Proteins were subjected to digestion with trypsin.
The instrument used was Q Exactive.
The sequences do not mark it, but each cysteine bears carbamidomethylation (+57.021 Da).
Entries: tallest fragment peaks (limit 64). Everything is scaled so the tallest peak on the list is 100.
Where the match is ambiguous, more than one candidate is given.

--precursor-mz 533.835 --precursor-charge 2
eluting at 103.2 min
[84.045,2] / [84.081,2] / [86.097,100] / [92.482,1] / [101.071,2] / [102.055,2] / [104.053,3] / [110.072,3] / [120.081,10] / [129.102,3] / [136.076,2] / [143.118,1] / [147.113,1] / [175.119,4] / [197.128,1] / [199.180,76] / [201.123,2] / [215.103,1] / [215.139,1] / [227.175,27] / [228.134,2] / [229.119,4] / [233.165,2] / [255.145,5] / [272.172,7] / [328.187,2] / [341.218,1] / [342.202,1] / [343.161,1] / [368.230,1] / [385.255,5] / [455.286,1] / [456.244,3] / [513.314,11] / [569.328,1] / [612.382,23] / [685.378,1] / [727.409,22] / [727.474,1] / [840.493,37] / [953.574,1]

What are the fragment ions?
175.12: y1
272.17: y2
385.26: y3
513.31: y4
612.38: y5
727.41: y6
840.49: y7
953.57: y8
227.18: b2
455.29: b4
255.15: y2-NH3
368.23: y3-NH3
199.18: a2
201.12: internal LD-CO
215.10: internal DV
228.13: internal VQ
229.12: internal LD
328.19: internal LDV
341.22: internal VQL
342.20: internal ILD
343.16: internal DVQ
456.24: internal LDVQ
84.05: Q-NH3 immonium
86.10: L/I immonium
101.07: Q immonium

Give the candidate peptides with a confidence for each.
* LILDVQLPR [secure, 99%]